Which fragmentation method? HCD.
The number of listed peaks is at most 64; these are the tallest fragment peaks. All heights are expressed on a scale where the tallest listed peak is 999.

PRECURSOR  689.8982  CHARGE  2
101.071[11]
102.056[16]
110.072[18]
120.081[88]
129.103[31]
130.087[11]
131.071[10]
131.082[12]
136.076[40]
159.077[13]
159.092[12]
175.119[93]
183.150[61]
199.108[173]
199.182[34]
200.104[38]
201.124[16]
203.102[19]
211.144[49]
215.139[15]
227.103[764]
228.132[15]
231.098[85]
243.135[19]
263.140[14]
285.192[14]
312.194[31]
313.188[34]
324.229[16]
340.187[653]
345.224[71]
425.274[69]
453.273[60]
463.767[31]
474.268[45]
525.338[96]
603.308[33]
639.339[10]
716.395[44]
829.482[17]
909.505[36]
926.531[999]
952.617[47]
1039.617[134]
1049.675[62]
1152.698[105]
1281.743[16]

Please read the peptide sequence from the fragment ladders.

The precursor m/z of 689.8982 at charge 2+ translates to a neutral mass of 1377.782 Da.

With water plus a proton (19.018) as the starting point, the y ladder from the C-terminus reads:
y1 175.119: +156.101 = R
y3 345.224: +170.105 = a gap, perhaps A + V, or G + L/I
y4 474.268: +129.044 = E
y5 603.308: +129.040 = E
y6 716.395: +113.087 = L/I
y7 829.482: +113.087 = L/I
y8 926.531: +97.049 = P
y9 1039.617: +113.086 = L/I
y10 1152.698: +113.081 = L/I
y11 1281.743: +129.045 = E
Gap from the last y ion to MH+: 97.05 = P

Reading from the N-terminal end, the b series starts at a proton (1.007):
b2 227.103: +226.096 = a gap, perhaps E + P
b3 340.187: +113.084 = L/I
b4 453.273: +113.086 = L/I

So far the sequence reads PELLPLLEE[170.105 Da]R, with masses in place of the unread parts. L stands for leucine or isoleucine, which have the same mass.

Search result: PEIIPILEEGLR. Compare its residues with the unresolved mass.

The gap of 170.105 is GL, calculated 170.106.
Total: 1377.787 Da calculated, 1377.782 Da from the precursor.

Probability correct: 0.99
Peak identities: 102.056: E immonium | 175.119: y1 | 183.150: internal IP-CO | 199.108: a2 | 211.144: internal IP | 215.139: internal EI-CO | 227.103: b2 | 243.135: internal EI | 312.194: a3 | 324.229: internal IIP | 340.187: b3 | 345.224: y3 | 425.274: a4 | 453.273: b4 | 463.767: y8++ | 474.268: y4 | 603.308: y5 | 639.339: internal PILEEG | 716.395: y6 | 829.482: y7 | 909.505: y8-NH3 | 926.531: y8 | 1039.617: y9 | 1152.698: y10 | 1281.743: y11